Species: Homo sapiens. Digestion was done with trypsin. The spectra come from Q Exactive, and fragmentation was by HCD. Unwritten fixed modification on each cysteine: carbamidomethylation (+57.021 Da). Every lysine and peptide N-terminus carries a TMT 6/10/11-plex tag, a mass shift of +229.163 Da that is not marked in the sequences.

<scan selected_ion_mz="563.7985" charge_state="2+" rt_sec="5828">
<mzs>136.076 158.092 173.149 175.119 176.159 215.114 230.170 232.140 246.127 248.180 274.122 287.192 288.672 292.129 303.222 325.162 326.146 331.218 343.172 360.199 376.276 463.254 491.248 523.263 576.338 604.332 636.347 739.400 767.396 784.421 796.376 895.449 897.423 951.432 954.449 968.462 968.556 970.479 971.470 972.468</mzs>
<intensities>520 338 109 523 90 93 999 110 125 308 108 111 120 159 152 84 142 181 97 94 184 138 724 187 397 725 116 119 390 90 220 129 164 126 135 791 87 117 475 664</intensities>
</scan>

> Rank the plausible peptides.
TCIYQGR
Match probability: 0.99

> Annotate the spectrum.
136.08,immonium Y
158.09,y1-NH3
175.12,y1
215.11,y2-NH3
230.17,whole tag
232.14,y2
246.13,internal-CI-CO
274.12,internal-CI
292.13,internal-YQ
303.22,a1
331.22,b1
343.17,y3-NH3
360.20,y3
463.25,a2
491.25,b2
523.26,y4
576.34,a3
604.33,b3
636.35,y5
739.40,a4
767.40,b4
796.38,y6
895.45,b5

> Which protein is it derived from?
Neutrophil defensin 3 (DEFA3, P59666), residues 82 to 88 (shared; other genes: 1).